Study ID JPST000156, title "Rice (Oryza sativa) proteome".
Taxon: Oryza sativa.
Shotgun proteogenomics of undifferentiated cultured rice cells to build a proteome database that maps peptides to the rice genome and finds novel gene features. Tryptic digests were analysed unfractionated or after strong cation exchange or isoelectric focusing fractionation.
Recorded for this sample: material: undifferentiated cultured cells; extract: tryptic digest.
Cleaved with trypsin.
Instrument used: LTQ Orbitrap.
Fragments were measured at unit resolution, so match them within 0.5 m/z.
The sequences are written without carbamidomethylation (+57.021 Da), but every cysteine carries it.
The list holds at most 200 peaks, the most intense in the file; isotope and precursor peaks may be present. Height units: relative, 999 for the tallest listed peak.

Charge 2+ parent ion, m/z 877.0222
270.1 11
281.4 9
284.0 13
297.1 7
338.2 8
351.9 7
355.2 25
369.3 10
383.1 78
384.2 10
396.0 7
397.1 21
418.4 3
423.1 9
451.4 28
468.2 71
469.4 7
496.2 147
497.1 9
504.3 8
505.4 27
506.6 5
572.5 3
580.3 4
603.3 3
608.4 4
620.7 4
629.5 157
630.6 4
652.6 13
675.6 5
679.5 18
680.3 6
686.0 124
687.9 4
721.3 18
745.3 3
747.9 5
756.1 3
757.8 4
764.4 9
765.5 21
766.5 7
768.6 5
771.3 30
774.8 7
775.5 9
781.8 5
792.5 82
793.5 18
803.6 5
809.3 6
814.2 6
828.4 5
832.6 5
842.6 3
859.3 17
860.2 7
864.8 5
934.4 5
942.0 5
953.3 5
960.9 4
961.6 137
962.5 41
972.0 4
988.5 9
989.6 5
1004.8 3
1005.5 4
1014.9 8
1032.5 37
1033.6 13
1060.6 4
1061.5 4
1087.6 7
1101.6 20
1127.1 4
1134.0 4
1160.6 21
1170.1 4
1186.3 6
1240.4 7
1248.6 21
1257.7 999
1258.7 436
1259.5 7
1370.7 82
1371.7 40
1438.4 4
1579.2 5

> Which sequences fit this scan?
- VLGIIPQAPVLFSGSVR (very high)

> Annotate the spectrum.
- y12, 1257.7
- y12 M+1, 1258.7
- y12^2, 629.5
- b5, 496.2
- y9, 961.6
- y13^2, 686.0
- b8, 792.5
- y13, 1370.7
- b4, 383.1
- a5, 468.2
- y9 M+1, 962.5
- y13 M+1, 1371.7
- y10, 1032.5
- y15^2, 771.3
- y5, 505.4
- a4, 355.2
- b12, 1248.6
- y11, 1160.6
- y7, 765.5
- b11, 1101.6
- b8 M+1, 793.5
- y10 M+1, 1033.6
- b4 M+1, 384.2
- b5 M+1, 497.1
- y7 M+1, 766.5
- y5 M+1, 506.6

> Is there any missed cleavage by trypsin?
Zero missed sites.